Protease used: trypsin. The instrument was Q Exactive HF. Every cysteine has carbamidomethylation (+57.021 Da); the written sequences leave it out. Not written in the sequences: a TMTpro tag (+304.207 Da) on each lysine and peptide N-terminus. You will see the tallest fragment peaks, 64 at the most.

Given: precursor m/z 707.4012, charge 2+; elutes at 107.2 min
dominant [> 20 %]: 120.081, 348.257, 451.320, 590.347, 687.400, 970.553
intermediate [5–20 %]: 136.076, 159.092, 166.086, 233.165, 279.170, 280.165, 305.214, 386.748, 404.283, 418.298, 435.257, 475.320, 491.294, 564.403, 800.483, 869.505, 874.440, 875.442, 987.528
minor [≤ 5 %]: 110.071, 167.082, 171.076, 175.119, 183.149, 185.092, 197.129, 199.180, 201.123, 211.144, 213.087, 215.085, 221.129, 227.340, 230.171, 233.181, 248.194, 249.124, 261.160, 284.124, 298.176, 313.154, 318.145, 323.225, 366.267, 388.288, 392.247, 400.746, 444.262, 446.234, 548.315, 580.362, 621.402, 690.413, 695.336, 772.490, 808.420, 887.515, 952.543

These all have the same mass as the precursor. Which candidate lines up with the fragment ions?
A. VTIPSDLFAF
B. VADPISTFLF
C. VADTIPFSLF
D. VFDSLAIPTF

B

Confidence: very strong, 99%
Interpreted peaks: y1 (166.09) | y2 (279.17) | b1 (404.28) | b2 (475.32) | b3 (590.35) | b4 (687.40) | b5 (800.48) | b6 (887.52) | y2-H2O (261.16) | b6-H2O (869.51) | b7-H2O (970.55) | a5 (772.49) | int. PI-CO (183.15) | int. DP-CO (185.09) | int. IS (201.12) | int. PI (211.14) | int. DP (213.09) | int. TF-CO (221.13) | int. TF (249.12) | int. PIS-H2O (280.17) | int. ADP (284.12) | int. PIS (298.18) | imm(F) (120.08) | tag ion (305.21)